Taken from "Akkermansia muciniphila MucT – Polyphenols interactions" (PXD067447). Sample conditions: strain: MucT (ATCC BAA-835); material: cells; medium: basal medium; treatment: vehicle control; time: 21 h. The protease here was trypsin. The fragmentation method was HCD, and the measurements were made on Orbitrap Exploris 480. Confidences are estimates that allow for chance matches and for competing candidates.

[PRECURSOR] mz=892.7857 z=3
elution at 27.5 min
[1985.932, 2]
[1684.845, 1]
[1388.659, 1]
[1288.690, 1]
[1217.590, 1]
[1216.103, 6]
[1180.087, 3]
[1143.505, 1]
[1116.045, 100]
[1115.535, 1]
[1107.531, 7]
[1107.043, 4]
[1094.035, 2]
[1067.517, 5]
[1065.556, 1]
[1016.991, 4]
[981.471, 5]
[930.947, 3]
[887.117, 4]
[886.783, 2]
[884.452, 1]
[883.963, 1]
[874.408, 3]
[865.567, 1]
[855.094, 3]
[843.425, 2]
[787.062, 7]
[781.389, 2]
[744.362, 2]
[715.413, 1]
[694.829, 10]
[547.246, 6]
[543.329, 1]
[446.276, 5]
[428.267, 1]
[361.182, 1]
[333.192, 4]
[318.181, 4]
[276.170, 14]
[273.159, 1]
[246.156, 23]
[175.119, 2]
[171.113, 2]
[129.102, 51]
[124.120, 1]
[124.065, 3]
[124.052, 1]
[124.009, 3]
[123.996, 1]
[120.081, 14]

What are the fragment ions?
* 175.119 = y1+ +R
* 246.156 = y2+ +A
* 361.182 = y3+ +D
* 547.246 = y5+ +GE
* 1388.659 = y12+
* 694.829 = y12++
* 874.408 = y15++ +MID
* 930.947 = y16++ +L
* 981.471 = y17++ +T
* 1016.991 = y18++ +A
* 1067.517 = y19++ +T
* 1116.045 = y20++ +P
* 1180.087 = y21++ +K
* 787.062 = y21+++
* 855.094 = y23+++ +GF
* 171.113 = b2+ +IG
* 318.181 = b3+ +F
* 446.276 = b4+ +K
* 543.329 = b5+ +P
* 715.413 = b7+ +TA
* 1288.690 = b12+
* 1065.556 = b19++
* 1216.103 = b22++ +GED
* 1107.043 = y20-H2O++
* 1107.531 = y20-NH3++
* 428.267 = b4-H2O+
* 886.783 = parent-H2O+++
* 887.117 = parent-NH3+++
* 276.170 = FK internal
* 333.192 = GFK internal
* 120.081 = imm(F)

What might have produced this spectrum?
* IGFKPTATLMIDQQTVNRDGEDAR (confidence 99%)